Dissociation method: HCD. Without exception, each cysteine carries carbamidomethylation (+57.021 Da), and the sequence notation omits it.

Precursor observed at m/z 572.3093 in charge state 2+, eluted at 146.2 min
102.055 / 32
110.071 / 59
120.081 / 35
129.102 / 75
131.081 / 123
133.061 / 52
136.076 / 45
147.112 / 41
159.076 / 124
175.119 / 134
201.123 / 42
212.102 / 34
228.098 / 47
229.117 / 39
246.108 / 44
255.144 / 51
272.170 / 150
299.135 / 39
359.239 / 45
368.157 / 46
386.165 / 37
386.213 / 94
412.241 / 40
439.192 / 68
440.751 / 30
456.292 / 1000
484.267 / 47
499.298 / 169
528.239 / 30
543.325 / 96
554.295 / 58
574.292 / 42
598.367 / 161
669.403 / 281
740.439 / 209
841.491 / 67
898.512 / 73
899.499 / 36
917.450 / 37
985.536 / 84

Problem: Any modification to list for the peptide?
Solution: None to report.

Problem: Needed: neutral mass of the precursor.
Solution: The m/z less the proton mass (1.00728), all multiplied by 2, is 1142.604 Da.

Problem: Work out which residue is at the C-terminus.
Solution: R (arginine).

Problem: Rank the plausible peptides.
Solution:
* SASGTAAVLNPR, probability 99%

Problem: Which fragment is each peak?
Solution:
131.081 a2
159.076 b2
175.119 y1
212.102 int. NP
228.098 b3-H2O
246.108 b3
255.144 y2-NH3
272.170 y2
386.165 b5-H2O
386.213 y3
412.241 y8-H2O²⁺
440.751 y9-H2O²⁺
484.267 y10-H2O²⁺
499.298 y4
528.239 b7-H2O
598.367 y5
669.403 y6
740.439 y7
841.491 y8
898.512 y9
985.536 y10

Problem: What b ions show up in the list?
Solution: b2 and b3.

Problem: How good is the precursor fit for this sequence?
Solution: The error is -0.3 ppm, given a calculated m/z of 572.3095.

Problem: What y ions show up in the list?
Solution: y1, y2, y3, y4, y5, y6, y7, y8, y9 and y10.

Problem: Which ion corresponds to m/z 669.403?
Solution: The peak at m/z 669.403 is y6: the last 6 residues (AVLNPR), charge 1+.